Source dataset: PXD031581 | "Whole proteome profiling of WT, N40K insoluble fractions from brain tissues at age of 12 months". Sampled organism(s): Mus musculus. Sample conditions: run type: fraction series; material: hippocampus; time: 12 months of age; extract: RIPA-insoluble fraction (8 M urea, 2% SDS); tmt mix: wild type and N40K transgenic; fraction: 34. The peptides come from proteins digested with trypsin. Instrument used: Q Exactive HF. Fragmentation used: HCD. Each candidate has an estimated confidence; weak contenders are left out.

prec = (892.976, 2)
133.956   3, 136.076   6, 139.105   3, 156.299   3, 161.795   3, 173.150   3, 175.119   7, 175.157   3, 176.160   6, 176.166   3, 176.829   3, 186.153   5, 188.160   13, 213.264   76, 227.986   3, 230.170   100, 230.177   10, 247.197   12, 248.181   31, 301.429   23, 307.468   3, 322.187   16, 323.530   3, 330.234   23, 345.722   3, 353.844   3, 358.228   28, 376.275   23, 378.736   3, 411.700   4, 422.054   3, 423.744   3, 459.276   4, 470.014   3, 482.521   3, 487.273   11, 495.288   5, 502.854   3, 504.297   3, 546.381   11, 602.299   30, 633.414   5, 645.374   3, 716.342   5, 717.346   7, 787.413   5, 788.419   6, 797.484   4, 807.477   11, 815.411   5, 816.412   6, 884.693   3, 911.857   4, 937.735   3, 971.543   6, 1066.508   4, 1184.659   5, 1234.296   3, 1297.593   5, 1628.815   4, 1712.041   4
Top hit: [TMT6plex]-QEDGGVYSSSGLK[TMT6plex] [firm, 99%]
Explained intensity: 44% | Protein match: Tyrosine-protein kinase Fer (Fer, P70451) | Protein's organism: Mus musculus
Matched peaks: intact tag (230.17) | b3 (602.30) | b1 (358.23) | a1 (330.23) | y1 (376.28) | y6 (807.48) | b2 (487.27) | y3 (546.38) | Y immonium (136.08) | y4 (633.41) | a6 (787.41) | b5 (716.34) | b6 (815.41) | a2 (459.28)